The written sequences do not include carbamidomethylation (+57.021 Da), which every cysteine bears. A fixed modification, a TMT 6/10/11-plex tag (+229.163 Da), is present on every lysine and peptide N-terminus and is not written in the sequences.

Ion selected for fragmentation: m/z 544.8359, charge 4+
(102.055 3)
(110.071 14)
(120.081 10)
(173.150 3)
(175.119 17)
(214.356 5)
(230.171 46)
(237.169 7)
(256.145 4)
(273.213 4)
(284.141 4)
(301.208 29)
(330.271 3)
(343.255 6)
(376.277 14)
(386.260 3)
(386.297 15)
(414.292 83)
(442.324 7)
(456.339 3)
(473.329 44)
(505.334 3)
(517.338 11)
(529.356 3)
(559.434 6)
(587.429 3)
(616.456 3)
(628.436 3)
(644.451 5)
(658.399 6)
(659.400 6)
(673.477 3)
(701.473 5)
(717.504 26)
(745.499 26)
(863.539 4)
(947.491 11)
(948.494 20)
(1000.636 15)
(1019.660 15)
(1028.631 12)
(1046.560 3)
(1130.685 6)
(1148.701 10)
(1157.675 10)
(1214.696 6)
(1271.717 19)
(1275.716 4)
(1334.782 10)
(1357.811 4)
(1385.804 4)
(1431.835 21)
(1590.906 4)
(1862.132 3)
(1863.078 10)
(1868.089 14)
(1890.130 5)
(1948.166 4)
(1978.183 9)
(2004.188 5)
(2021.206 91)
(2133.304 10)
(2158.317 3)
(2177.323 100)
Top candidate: KGTPWEGGLFKLR - very high
Modified residues: only the fixed ones; Monoisotopic mass: 2175.3137 Da; Intensity explained: 31%; Backbone bonds with an ion: 9 of 12; Source protein: SUMO-conjugating enzyme UBC9 (UBE2I, P63279); Location: 49-61; Observed mass: 2175.314 Da; Order not shown by the fragments: L9-L12
Fragment ions:
mz,ion
102.055,imm. E
120.081,imm. F
175.119,y1
230.171,tag ion
559.434,a1
587.429,b1
616.456,a2
628.436,y3-NH3
644.451,b2
717.504,a3
745.499,b3
1000.636,a5
1019.660,y7
1028.631,b5
1130.685,y8-H2O
1148.701,y8
1157.675,b6
1214.696,b7
1271.717,b8
1334.782,y9
1431.835,y10

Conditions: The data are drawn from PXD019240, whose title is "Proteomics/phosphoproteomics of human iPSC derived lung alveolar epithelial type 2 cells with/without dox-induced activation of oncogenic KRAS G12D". Source organism: Homo sapiens. The sample: strain: iPSC line with NKX2-1 GFP and SFTPC tdTomato reporters; material: iPSC-derived alveolar epithelial type 2 cells; genotype: doxycycline-inducible KRAS G12D in AAVS1; extract: whole proteome; tmt mix: doxycycline vs vehicle. The protein sample was treated with trypsin for digestion. Source instrument: Q Exactive HF-X. Where isotope peaks gave a fragment's charge, it was converted to its singly charged m/z.